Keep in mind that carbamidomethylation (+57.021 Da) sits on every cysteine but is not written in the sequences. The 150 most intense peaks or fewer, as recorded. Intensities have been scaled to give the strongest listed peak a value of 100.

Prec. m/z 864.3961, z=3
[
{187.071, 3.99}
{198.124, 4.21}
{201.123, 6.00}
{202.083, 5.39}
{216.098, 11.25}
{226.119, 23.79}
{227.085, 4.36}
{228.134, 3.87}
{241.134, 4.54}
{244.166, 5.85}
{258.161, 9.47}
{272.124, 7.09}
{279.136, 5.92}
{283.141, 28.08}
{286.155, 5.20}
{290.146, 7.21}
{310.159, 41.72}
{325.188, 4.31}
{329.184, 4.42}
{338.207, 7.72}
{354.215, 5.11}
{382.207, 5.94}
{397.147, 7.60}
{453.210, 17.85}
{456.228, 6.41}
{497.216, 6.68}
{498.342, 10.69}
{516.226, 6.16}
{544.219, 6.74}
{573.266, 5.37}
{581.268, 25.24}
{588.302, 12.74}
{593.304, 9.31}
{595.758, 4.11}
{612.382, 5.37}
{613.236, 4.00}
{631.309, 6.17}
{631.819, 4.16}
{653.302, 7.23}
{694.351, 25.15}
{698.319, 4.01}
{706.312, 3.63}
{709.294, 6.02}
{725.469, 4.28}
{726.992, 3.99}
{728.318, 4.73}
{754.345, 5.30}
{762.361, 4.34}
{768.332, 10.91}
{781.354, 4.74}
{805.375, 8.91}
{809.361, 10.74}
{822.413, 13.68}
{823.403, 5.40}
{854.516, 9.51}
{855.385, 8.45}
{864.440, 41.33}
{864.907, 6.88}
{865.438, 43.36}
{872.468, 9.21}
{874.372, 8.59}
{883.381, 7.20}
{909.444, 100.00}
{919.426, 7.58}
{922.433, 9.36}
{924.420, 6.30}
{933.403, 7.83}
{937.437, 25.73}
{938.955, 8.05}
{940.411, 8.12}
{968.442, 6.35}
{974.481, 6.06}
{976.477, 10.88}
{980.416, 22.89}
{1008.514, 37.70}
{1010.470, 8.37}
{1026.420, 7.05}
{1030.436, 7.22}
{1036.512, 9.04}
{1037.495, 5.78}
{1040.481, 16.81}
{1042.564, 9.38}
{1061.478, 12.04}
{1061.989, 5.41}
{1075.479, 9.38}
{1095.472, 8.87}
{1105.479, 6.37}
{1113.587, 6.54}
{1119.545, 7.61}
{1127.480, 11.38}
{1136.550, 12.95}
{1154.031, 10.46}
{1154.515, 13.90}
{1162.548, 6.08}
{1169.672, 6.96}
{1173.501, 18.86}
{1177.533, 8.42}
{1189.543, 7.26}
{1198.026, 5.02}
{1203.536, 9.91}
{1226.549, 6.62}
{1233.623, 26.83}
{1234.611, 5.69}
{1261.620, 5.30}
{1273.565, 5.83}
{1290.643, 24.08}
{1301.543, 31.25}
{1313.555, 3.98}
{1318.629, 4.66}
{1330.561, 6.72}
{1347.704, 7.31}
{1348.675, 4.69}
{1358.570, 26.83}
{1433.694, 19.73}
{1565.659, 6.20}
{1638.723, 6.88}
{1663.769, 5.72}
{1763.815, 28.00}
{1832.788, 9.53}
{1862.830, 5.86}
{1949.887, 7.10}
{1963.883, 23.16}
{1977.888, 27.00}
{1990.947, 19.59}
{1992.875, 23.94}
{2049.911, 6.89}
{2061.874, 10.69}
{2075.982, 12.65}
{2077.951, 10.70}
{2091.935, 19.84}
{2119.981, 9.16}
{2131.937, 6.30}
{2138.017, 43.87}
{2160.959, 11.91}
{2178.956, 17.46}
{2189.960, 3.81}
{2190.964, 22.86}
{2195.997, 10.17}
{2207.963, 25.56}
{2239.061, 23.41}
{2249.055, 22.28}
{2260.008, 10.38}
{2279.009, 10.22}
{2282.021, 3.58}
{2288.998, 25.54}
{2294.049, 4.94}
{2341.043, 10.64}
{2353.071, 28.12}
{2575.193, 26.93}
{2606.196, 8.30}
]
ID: VGDPFHDET(+27.99)FQGPQVSQLQYDR
Assignment confidence: 0.85
Could also be: -
Elemental formula: C114H163N31O39
Precursor error: -2.3 ppm
Intensity explained: 26%
Bonds covered: 14 of 21
From protein: Aldehyde dehydrogenase (SMACR_08869, A0A8S8ZEQ2)
Position in protein: 329-350
Organism: Sordaria macrospora
Stretches of unproven order: V1-D3, P4-H6, E8-T9, F10-Q11, D21-R22
Marked peaks: {"909.444": "y_7", "1008.514": "y_8", "1301.543": "b_11", "283.141": "internal QGP", "1233.623": "y_10", "1358.570": "b_12", "581.268": "y_4", "694.351": "y_5", "1290.643": "y_11", "453.210": "y_3", "822.413": "y_6", "1061.478": "b_19-NH3++", "768.332": "b_7", "805.375": "y_6-NH3", "940.411": "b_17-H2O++", "1119.545": "y_9-NH3", "653.302": "b_6", "290.146": "y_2", "272.124": "b_3", "1026.420": "b_9", "497.216": "internal DPFH", "1565.659": "b_14-H2O", "382.207": "internal GPQV", "1061.989": "b_19-NH3++ isotope", "728.318": "b_13++", "329.184": "internal SQL", "325.188": "internal PQV"}

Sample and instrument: The biological material was derived from Sordaria macrospora. Experimental condition: material: mycelium; medium: Sordaria Westergaard's medium with 50 nM biotin and 40 mg/L arginine; time: 4 days growth; treatment: biotin boost 10 µM, 30 min; extract: biotin affinity purification (Strep-Tactin). Protease: trypsin. The data come from Q Exactive HF. Peaks come from MaxQuant's processed lists, in which most multiply charged fragments are given as 1+.